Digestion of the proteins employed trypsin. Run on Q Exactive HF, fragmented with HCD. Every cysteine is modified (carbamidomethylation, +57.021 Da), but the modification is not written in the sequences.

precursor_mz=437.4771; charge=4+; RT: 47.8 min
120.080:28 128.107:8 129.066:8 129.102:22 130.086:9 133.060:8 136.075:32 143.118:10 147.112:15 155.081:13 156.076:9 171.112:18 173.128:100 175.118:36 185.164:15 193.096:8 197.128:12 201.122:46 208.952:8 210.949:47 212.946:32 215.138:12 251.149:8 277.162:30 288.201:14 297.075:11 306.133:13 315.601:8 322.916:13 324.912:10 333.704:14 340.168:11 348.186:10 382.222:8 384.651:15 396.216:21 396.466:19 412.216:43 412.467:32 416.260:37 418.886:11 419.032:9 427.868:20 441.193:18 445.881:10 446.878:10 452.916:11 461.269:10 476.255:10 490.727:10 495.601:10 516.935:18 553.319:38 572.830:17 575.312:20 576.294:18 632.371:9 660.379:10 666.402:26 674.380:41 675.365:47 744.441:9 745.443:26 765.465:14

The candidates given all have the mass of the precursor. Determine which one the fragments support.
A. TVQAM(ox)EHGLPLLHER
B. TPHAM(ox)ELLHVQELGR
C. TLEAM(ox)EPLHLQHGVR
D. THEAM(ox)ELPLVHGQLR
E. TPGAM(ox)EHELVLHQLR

TPGAM(ox)EHELVLHQLR, candidate E.

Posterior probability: 0.98
Assignments: a2 (171.112) | y1 (175.118) | y4^2 (277.162) | y2 (288.201) | y5^2 (333.704) | y9^3 (382.222) | y14^4 (412.216) | y14^4 13C (412.467) | y3 (416.260) | y13^3 (516.935) | y4 (553.319) | y9^2 (572.830) | y5 (666.402) | y6 (765.465)